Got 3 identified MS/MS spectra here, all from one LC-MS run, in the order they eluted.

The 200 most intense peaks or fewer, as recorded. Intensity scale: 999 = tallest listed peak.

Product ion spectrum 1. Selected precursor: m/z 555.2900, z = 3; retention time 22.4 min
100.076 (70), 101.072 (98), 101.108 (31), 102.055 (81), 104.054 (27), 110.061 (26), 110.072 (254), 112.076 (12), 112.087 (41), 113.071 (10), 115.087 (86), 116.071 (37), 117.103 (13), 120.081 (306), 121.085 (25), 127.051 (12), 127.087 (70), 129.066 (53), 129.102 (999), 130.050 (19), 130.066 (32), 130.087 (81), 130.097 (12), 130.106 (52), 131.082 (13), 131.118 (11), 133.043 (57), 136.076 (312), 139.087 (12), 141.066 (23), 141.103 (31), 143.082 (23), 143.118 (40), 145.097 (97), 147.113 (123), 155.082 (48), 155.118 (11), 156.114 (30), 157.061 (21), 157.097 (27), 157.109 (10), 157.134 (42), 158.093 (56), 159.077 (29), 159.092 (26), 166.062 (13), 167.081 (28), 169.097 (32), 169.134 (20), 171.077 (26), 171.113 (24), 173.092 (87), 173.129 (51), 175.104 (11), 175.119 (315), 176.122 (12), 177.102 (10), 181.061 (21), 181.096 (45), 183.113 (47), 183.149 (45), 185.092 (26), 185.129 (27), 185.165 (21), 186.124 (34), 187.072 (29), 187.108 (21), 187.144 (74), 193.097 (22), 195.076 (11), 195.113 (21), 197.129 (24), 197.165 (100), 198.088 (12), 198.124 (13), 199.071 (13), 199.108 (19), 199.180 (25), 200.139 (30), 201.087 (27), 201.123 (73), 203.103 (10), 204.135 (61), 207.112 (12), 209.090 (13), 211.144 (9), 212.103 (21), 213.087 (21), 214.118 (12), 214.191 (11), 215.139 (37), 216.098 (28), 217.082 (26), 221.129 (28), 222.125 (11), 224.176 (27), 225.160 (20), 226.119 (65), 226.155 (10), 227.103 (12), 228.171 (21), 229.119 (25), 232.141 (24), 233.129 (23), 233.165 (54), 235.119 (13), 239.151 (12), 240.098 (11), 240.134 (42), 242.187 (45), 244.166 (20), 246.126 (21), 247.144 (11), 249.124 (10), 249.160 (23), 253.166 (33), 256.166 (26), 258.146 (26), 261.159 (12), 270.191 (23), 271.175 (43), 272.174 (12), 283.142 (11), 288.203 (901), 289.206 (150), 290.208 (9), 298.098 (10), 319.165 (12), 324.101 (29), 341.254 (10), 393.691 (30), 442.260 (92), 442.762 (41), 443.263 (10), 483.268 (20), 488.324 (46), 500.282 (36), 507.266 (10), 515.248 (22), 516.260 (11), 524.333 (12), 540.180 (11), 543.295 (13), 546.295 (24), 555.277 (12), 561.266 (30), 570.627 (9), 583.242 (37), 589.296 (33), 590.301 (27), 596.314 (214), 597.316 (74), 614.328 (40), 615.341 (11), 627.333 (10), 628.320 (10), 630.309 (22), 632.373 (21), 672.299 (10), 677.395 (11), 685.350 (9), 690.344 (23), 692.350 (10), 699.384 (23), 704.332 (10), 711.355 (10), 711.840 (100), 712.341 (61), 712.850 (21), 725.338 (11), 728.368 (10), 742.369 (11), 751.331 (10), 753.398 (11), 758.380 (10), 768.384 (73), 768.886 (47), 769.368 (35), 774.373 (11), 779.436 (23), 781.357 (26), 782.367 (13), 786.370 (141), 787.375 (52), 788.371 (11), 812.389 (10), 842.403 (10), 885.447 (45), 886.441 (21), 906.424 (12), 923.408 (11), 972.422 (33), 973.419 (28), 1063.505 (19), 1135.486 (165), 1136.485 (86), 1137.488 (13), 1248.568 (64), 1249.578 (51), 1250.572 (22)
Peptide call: KIYC[Carbamidomethyl]TDLRNPDIR
ID confidence: 99%
Not ruled out: n/a
Molecular formula: C71H118N22O22S
Theoretical neutral mass: 1662.8512 Da
Precursor mass error: -1.8 ppm
Backbone bonds with an ion: 9 of 12
Precursor neutral mass: 1662.848 Da
Interpreted peaks:
a(1) 101.108
immonium R-NH3 112.087
immonium C(cam) 133.043
immonium Y 136.076
y(1)-H2O 157.109
y(1)-NH3 158.093
y(1) 175.119
y(1) 13C 176.122
a(2) 214.191
b(2)-H2O 224.176
b(2)-NH3 225.160
b(2) 242.187
y(2)-H2O 270.191
y(2)-NH3 271.175
b(4)++ 283.142
y(2) 288.203
y(2) 13C 289.206
y(2) 13C2 290.208
y(7)++ 442.260
y(7)++ 13C 442.762
y(7)++ 13C2 443.263
y(4) 500.282
internal YC[Carbamidomethyl]TD 540.180
y(5)-H2O 596.314
y(5)-H2O 13C 597.316
y(5) 614.328
y(10)++ 630.309
y(11)++ 711.840
y(11)++ 13C 712.341
y(6)-NH3 753.398
y(12)++ 768.384
y(12)++ 13C 768.886
b(6) 781.357
b(6) 13C 782.367

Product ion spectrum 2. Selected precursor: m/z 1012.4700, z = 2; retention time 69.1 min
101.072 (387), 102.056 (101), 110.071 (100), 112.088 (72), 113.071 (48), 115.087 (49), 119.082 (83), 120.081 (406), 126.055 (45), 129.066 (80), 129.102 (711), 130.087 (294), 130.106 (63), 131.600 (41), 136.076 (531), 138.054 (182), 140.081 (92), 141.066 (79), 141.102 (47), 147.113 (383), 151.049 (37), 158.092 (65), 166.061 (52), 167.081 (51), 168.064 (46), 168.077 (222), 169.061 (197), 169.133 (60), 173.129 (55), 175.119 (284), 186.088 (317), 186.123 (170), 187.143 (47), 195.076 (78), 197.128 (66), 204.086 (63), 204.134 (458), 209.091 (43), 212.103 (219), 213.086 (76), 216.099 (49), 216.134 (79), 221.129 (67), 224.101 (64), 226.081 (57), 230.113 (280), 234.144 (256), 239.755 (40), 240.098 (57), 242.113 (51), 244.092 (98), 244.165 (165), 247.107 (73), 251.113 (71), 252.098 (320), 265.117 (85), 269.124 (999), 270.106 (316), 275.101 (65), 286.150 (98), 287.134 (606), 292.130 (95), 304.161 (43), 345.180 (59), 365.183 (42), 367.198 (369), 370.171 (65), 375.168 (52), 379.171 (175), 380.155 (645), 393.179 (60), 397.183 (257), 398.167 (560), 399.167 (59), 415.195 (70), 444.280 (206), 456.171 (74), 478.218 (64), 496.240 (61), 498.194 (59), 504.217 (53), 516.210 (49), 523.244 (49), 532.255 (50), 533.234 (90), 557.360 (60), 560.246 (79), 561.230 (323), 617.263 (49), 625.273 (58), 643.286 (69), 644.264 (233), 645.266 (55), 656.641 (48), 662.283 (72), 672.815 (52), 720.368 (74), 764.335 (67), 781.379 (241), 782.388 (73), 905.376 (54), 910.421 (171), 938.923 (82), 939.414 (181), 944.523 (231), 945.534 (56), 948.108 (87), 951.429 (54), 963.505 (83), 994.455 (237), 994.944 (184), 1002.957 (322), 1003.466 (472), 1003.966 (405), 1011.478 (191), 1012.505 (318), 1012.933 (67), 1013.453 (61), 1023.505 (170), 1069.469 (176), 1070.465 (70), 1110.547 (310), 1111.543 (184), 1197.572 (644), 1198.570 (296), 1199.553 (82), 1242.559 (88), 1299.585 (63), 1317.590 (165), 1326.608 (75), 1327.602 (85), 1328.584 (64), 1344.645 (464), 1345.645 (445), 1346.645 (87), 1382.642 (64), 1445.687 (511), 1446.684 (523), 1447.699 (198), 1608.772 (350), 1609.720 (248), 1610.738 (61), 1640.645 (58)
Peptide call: QGTQYTFSSIEREEYGK via the M+1 peak
ID confidence: 90%
Not ruled out: n/a
Molecular formula: C88H131N23O32
Theoretical neutral mass: 2021.9330 Da
Backbone bonds with an ion: 15 of 16
Precursor neutral mass: 2022.925 Da (M+1 peak)
Interpreted peaks:
a(1) 101.072
immonium E 102.056
immonium R-NH3 112.088
immonium F 120.081
y(1)-H2O 129.102
y(1)-NH3 130.087
y(1)-H2O 13C 130.106
immonium Y 136.076
y(1) 147.113
a(2) 158.092
b(2)-H2O 168.077
b(2)-NH3 169.061
b(2) 186.088
y(2)-H2O 186.123
y(2) 204.134
internal TQ-H2O 212.103
internal TQ 230.113
internal YT-H2O 247.107
internal YT 265.117
b(3)-H2O 269.124
b(3)-NH3 270.106
internal ER 286.150
b(3) 287.134
internal QY 292.130
y(3) 367.198
internal TQY-H2O 375.168
internal TQY 393.179
b(4)-H2O 397.183
b(4)-NH3 398.167
b(4)-NH3 13C 399.167
b(4) 415.195
y(4) 496.240
b(5)-H2O 560.246
b(5)-NH3 561.230
y(5) 625.273
b(6)-NH3 662.283
y(11)++ 672.815
y(6) 781.379
y(6) 13C 782.388
y(7) 910.421
b(16)++ 938.923
y(16)-NH3++ 939.414
precursor-H2O++ 1002.957
precursor-NH3++ 1003.466
precursor-NH3++ 13C 1003.966
y(8) 1023.505
y(9) 1110.547
y(9) 13C 1111.543
y(10) 1197.572
y(10) 13C 1198.570
b(11) 1242.559
y(11)-H2O 1326.608
y(11)-NH3 1327.602
y(11) 1344.645
y(11) 13C 1345.645
y(11) 13C2 1346.645
y(12) 1445.687
y(12) 13C 1446.684
y(12) 13C2 1447.699
y(13) 1608.772

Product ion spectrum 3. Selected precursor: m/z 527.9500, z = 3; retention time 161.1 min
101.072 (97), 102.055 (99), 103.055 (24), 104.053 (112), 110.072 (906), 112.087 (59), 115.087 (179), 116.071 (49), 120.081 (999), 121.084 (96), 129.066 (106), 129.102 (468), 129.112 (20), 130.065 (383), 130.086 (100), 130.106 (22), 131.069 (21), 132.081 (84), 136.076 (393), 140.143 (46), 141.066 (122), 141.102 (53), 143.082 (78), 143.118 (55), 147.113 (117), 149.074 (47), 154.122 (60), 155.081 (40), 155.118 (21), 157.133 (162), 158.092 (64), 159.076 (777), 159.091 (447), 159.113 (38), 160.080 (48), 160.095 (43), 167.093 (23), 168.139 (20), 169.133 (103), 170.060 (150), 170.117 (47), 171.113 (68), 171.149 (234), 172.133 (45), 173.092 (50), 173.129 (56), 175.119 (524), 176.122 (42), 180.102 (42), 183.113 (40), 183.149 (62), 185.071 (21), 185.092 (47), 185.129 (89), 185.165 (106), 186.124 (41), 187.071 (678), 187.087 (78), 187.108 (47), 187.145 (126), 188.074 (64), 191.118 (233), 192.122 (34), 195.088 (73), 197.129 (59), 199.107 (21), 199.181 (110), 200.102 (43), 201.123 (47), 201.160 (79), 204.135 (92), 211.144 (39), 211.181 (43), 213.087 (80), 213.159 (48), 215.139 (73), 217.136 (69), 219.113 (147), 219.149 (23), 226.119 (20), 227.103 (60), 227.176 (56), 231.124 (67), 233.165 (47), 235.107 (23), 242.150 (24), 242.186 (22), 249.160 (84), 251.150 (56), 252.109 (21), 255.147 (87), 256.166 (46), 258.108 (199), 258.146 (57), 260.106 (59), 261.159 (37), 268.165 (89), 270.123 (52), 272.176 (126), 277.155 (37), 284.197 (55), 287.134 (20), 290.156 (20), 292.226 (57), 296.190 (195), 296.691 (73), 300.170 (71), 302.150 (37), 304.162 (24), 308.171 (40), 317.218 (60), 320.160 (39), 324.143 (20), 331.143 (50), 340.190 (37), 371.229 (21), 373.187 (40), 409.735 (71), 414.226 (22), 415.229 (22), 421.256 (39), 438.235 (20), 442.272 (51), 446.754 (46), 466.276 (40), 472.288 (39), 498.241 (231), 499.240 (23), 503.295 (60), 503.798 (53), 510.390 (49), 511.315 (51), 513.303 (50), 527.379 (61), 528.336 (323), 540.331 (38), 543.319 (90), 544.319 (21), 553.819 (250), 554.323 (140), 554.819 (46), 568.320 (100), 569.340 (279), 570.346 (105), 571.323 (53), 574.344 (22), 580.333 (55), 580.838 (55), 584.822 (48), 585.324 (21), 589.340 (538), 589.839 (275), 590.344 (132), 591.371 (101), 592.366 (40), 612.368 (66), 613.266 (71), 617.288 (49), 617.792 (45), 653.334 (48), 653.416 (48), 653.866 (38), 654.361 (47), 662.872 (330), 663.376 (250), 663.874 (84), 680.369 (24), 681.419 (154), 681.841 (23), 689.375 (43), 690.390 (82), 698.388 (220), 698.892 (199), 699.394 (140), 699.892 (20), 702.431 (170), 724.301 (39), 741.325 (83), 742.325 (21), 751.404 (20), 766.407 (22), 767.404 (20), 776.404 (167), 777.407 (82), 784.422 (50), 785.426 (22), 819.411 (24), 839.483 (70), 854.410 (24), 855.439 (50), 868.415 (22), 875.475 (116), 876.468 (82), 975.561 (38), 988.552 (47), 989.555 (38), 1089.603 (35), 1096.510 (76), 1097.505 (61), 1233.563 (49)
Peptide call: DAAFATLVSDRFLR
ID confidence: 99%
Not ruled out: n/a
Molecular formula: C71H112N20O21
Theoretical neutral mass: 1580.8311 Da
Precursor mass error: -1.8 ppm
Backbone bonds with an ion: 8 of 13
Precursor neutral mass: 1580.828 Da
Interpreted peaks:
immonium R-NH3 112.087
immonium F 120.081
immonium F 13C 121.084
immonium R 129.112
y(1)-NH3 158.092
a(2) 159.076
a(2) 13C 160.080
y(1) 175.119
y(1) 13C 176.122
b(2) 187.071
b(3) 258.108
y(4)++ 296.190
y(4)++ 13C 296.691
internal FAT-H2O 302.150
internal FAT 320.160
y(7)-NH3++ 438.235
y(7)++ 446.754
y(8)++ 503.295
y(8)++ 13C 503.798
y(9)++ 553.819
y(9)++ 13C 554.323
y(9)++ 13C2 554.819
y(4)-NH3 574.344
y(10)-H2O++ 580.333
y(10)-H2O++ 13C 580.838
y(10)++ 589.340
y(10)++ 13C 589.839
y(10)++ 13C2 590.344
y(4) 591.371
y(11)-H2O++ 653.866
y(11)-NH3++ 654.361
y(11)++ 662.872
y(11)++ 13C 663.376
y(11)++ 13C2 663.874
y(5)-NH3 689.375
y(12)++ 698.388
y(12)++ 13C 698.892
y(12)++ 13C2 699.394
y(12)++ 13C3 699.892
y(6)-NH3 776.404
y(6)-NH3 13C 777.407
y(7)-NH3 875.475
y(8)-NH3 988.552
y(8)-NH3 13C 989.555
y(9)-NH3 1089.603

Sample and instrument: The sample comes from Homo sapiens. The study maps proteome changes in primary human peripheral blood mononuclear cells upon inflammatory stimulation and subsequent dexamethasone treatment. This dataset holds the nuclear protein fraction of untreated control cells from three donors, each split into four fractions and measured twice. Sample conditions: material: peripheral blood mononuclear cells; treatment: untreated control; extract: nuclear proteins; method: Q Exactive LC-MS/MS. Peptides were generated by digestion with trypsin. The experiment used HCD for fragmentation.